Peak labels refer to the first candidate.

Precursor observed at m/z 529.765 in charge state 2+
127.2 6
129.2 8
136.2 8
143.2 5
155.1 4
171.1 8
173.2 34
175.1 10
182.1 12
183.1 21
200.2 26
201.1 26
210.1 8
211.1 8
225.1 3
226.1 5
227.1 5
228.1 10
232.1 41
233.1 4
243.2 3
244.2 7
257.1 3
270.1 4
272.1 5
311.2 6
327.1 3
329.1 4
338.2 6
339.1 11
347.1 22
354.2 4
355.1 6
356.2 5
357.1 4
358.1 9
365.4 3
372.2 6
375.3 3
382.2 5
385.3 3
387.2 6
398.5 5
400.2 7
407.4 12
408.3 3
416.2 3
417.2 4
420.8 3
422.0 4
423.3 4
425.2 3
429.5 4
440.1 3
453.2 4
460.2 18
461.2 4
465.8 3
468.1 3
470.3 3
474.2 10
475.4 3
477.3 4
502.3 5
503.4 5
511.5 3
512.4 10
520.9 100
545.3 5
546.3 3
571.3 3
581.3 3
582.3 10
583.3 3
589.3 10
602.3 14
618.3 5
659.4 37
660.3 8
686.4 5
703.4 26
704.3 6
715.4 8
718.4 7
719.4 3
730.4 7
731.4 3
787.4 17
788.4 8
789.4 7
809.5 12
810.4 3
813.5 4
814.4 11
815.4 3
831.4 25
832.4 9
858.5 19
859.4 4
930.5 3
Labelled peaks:
  173.2 a2
  175.1 y1
  183.1 b2-H2O
  201.1 b2
  244.2 a3
  311.2 b4-H2O
  329.1 b4
  372.2 a5
  382.2 b5-H2O
  387.2 y3
  400.2 b5
  474.2 y4
  475.4 y4 M+1
  520.9 prec-H2O 2+
  545.3 y5
  602.3 y6
  659.4 y7
  660.3 y7 M+1
  730.4 y8
  731.4 y8 M+1
  787.4 y9
  788.4 y9 M+1
  858.5 y10
  859.4 y10 M+1
Peptide matches:
* SLAGAGGASPDR - very high
Mods: none
Chemical formula: C42H71N15O17
Matched intensity: 41%
Backbone bonds with an ion: 9 of 11
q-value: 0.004
Precursor neutral mass: 1057.515 Da
Residues the ladder does not order: S1-L2, P10-D11

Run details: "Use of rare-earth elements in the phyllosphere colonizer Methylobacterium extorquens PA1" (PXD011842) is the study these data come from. Sample source (organism): Methylorubrum extorquens PA1. Sample conditions: strain: PA1; material: bacterial cells. enzyme=trypsin. Fragmentation by HCD; spectra measured on Orbitrap Fusion. Fragment masses are of low resolution, good to about 0.5 m/z.